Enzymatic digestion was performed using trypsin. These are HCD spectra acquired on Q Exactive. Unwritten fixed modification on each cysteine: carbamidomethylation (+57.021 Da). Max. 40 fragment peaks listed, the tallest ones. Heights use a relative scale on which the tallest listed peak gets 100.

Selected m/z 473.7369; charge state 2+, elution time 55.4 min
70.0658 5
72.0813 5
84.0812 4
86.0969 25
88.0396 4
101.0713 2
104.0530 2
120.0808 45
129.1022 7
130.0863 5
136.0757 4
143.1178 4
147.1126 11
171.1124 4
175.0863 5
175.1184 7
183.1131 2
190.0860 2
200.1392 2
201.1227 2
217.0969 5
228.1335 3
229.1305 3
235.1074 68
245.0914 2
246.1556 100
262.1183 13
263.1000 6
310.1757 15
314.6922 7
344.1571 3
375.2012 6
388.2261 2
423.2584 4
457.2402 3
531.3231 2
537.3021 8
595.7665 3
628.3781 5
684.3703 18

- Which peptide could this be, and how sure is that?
  * DFFNIYK (high)

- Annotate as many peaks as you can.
  y1	147.1126
y2	310.1757
y3	423.2584
y4	537.3021
y5	684.3703
b2	263.1000
y1-18	129.1022
y1-17	130.0863
b2-18	245.0914
a1	88.0396
a2	235.1074
internal NI-28	200.1392
internal NI	228.1335
internal FN	262.1183
internal FNI	375.2012
imm. K-17	84.0812
imm. L/I	86.0969
imm. F	120.0808
imm. Y	136.0757

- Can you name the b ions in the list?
  b2.

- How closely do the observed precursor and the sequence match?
  Theoretical m/z 473.7371; mass error -0.4 ppm.

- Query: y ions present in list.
  y1, y2, y3, y4 and y5.